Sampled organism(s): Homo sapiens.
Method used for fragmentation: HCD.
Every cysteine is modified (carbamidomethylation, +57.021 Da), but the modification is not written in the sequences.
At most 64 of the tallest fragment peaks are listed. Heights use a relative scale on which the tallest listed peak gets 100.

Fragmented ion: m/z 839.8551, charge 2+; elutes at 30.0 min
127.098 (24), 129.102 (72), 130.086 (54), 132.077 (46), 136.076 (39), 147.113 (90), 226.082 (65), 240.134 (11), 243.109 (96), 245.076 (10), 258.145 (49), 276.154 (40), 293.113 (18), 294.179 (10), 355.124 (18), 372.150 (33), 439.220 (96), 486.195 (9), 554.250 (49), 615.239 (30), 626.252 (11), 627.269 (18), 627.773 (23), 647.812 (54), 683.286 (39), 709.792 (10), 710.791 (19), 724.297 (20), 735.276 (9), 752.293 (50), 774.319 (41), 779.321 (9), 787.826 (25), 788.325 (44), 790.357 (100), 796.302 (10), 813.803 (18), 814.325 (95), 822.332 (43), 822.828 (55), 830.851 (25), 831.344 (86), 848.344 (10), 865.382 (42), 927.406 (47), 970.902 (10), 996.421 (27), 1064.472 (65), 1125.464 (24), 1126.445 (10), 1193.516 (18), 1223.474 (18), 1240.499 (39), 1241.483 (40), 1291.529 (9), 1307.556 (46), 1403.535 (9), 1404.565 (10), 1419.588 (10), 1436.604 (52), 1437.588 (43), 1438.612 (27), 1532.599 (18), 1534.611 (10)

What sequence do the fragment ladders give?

In neutral form, the 2+ precursor at m/z 839.8551 has a mass of 1677.696 Da.

For the y series, read from the C-terminus and start from water plus a proton (19.018):
y1 147.113: +128.095 = K
y2 276.154: +129.041 = E
y3 439.220: +163.066 = Y
y4 554.250: +115.030 = D
y5 683.286: +129.036 = E
y6 814.325: +131.039 = M
y7 927.406: +113.081 = L/I
y8 1064.472: +137.066 = H
y9 1193.516: +129.044 = E
y10 1307.556: +114.040 = N
y11 1436.604: +129.048 = E
Gap between the last y ion and the whole peptide (MH+): 242.10 = maybe N + Q; order not shown

Start at 1.007 (a proton) and follow the b series from the N-terminus:
b2 243.109: +242.102 = maybe N + Q; order not shown
b3 372.150: +129.041 = E
b4 486.195: +114.045 = N
b5 615.239: +129.044 = E
b6 752.293: +137.054 = H
b7 865.382: +113.089 = L/I
b8 996.421: +131.039 = M
b9 1125.464: +129.043 = E
b10 1240.499: +115.035 = D
b12 1532.599: +292.100 = maybe E + Y; order not shown
Whole peptide (MH+, less water) minus the last b ion: 128.09 = K

Combined: [242.102 Da]ENEHLMEDYEK. These steps give only the mass of each gap. Read L as L or I.

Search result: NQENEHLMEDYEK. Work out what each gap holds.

242.102: NQ, 242.102 by calculation
Peptide mass: 1677.694 Da (calculated).

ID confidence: 99%
Marked peaks: y1-H2O = 129.102, y1-NH3 = 130.086, immonium Y = 136.076, y1 = 147.113, b2-NH3 = 226.082, b2 = 243.109, internal ED = 245.076, y2-H2O = 258.145, y2 = 276.154, internal YE = 293.113, b3-NH3 = 355.124, b3 = 372.150, y3 = 439.220, b4 = 486.195, y4 = 554.250, b5 = 615.239, y5 = 683.286, y11-H2O++ = 709.792, a6 = 724.297, b6-NH3 = 735.276, b6 = 752.293, y12-NH3++ = 774.319, y6 = 814.325, p-H2O++ = 830.851, p-NH3++ = 831.344, b7-NH3 = 848.344, b7 = 865.382, y7 = 927.406, b8 = 996.421, y8 = 1064.472, b9 = 1125.464, y9 = 1193.516, b10-NH3 = 1223.474, b10 = 1240.499, y10 = 1307.556, y11-NH3 = 1419.588, y11 = 1436.604, b12 = 1532.599